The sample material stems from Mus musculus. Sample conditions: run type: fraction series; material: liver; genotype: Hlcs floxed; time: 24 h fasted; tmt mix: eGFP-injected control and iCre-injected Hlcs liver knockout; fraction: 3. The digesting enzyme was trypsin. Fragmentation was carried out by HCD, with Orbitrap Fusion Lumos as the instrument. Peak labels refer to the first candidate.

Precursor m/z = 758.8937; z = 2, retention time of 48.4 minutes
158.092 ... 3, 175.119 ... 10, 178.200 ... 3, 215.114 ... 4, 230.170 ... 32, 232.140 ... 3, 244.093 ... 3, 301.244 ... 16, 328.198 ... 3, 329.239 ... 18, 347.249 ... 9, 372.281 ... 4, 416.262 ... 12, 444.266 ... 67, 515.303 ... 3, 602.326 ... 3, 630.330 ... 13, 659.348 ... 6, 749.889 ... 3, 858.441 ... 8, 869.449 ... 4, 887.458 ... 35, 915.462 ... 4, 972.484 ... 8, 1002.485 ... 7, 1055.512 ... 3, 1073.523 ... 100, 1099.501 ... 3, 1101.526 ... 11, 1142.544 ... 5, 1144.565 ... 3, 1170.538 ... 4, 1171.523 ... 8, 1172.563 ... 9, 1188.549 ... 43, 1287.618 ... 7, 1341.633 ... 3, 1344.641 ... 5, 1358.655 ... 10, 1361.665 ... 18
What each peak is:
175.119 y1 +R
232.140 y2 +G
416.262 y4 +AL
602.326 y6 +GE
659.348 y7 +G
887.458 y9 +EV
1002.485 y10 +D
1073.523 y11 +A
1188.549 y12 +N[+0.9840]
329.239 b1 +[+229.1629]-V
444.266 b2 +N[+0.9840]
515.303 b3 +A
630.330 b4 +D
858.441 b6 +EV
915.462 b7 +G
972.484 b8 +G
1101.526 b9 +E
1172.563 b10 +A
158.092 y1-NH3
215.114 y2-NH3
328.198 y3-NH3
869.449 y9-H2O
1055.512 y11-H2O
1170.538 y12-H2O
1171.523 y12-NH3
301.244 a1
1144.565 a10
749.889 precursor-H2O(2+)
244.093 internal GGE
230.170 intact tag
Suggested sequence: [+229.1629]-VN[+0.9840]ADEVGGEALGR [near certain]
Mods: a TMT 6/10/11-plex tag on the N-terminus and deamidation on N2
Elemental formula: C60[13C]4H106N17[15N]O24
Precursor mass error: -0.2 ppm
Explained intensity: 87%
Backbone bonds with an ion: 11 of 12